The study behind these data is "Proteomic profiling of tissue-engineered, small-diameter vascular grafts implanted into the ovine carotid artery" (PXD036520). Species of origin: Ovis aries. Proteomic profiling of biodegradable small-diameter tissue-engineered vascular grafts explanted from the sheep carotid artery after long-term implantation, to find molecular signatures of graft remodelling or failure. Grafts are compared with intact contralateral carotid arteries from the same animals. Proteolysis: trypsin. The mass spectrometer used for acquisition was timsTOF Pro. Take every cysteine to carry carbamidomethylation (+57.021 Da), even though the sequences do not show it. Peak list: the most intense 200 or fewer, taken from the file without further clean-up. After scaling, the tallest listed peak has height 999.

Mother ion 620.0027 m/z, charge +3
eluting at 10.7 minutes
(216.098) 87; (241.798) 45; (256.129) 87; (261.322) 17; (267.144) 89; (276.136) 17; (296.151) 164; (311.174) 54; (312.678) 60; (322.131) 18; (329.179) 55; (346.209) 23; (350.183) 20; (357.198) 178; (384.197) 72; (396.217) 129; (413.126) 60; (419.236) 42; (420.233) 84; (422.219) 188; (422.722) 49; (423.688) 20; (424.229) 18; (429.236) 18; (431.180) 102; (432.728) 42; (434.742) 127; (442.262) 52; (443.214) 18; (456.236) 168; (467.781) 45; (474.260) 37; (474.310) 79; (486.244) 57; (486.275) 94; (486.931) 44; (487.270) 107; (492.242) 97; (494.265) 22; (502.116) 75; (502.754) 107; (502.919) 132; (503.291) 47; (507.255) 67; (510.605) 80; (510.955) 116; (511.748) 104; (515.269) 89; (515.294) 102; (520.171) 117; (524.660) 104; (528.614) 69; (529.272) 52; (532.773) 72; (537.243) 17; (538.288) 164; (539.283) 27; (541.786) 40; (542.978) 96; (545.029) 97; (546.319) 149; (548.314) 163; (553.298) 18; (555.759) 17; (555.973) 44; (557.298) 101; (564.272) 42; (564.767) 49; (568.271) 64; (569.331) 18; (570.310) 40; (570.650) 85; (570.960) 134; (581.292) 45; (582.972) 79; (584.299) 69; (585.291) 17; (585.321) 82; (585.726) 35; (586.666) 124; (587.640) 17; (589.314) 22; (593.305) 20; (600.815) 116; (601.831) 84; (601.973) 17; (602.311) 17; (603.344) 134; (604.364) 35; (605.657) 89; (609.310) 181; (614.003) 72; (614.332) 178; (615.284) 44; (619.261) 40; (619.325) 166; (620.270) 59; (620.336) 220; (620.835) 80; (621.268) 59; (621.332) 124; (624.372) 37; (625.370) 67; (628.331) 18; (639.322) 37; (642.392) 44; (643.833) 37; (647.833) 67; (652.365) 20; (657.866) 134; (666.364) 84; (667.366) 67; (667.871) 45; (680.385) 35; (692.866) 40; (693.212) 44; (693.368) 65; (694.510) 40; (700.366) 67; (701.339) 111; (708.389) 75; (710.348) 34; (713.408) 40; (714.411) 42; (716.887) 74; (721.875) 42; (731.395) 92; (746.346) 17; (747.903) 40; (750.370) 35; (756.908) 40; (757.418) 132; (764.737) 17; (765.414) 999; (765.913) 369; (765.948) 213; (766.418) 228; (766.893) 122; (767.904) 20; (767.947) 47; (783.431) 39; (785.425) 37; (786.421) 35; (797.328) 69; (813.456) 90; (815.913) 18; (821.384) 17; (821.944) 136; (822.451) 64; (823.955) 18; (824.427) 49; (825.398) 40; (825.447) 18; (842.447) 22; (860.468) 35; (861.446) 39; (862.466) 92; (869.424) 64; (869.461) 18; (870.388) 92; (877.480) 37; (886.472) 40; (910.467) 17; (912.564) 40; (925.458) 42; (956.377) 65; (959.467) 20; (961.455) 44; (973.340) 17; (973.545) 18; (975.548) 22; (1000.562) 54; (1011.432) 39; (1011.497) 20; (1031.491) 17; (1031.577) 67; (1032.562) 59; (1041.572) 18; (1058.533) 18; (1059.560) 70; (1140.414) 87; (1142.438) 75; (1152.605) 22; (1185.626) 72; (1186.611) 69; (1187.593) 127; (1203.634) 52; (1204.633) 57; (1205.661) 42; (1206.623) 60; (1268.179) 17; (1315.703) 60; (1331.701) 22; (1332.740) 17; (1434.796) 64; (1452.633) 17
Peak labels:
346.209,y3 +QAK
474.310,y4 +K
603.344,y5 +E
731.395,y6 +Q
973.545,y8 +IE
487.270,y8++
1203.634,y10 +ET
1331.701,y11 +K
666.364,y11++
716.887,y12++ +T
765.414,y13++ +P
821.944,y14++ +L
216.098,b2 +NT
329.179,b3 +L
628.331,b11++
692.866,b12++ +E
756.908,b13++ +K
713.408,y6-H2O
357.198,y6-H2O++
842.447,y7-H2O
422.219,y7-NH3++
529.272,y9-NH3++
1185.626,y10-H2O
1186.611,y10-NH3
593.305,y10-H2O++
813.456,y14-NH3++
311.174,b3-H2O
384.197,b7-NH3++
747.903,b13-H2O++
614.003,parent-H2O+++
614.332,parent-NH3+++
557.298,internal PTKET
422.722,y7-NH3++ iso1
693.368,b12++ iso1
765.913,y13++ iso1
766.418,y13++ iso2
822.451,y14++ iso1
1204.633,y10 iso1
Candidate: NTLPTKETIEQEKQAK
Chance of being right: 0.99
Other candidates: none in contention
Chemical formula: C79H136N22O29; Calculated monoisotopic mass: 1856.9844 Da; Precursor error: +1.0 ppm; Order not shown by the fragments: N1-T2, E7-T8, I9-E10, Q14-K16